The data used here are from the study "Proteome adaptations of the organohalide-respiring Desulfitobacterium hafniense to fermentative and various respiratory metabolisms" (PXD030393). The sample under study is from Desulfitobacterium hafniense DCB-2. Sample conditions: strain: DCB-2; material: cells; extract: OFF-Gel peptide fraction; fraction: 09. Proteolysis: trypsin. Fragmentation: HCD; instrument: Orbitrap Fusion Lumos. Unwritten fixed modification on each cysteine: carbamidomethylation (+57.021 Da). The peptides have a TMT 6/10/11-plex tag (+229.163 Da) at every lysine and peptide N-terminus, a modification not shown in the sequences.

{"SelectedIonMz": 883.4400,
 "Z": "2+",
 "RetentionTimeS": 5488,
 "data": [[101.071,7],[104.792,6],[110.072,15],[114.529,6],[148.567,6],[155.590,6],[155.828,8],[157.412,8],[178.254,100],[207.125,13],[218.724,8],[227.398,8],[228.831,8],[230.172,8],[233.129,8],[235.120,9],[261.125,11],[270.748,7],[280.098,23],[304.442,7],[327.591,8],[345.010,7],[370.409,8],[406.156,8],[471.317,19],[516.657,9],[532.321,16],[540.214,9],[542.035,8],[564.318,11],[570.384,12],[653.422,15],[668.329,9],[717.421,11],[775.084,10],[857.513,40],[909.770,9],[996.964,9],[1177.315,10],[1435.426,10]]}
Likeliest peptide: IQVM(+15.99)FGPHAPYTC, probability 60%
Precursor neutral mass: 1764.865 Da
Peaks accounted for:
b6-CH4SO	857.513
y2	280.098
b2	471.317
b4-CH4SO	653.422
immonium H	110.072
b3	570.384
b4	717.421
y4	540.214
cleaved tag	230.172
immonium Q	101.071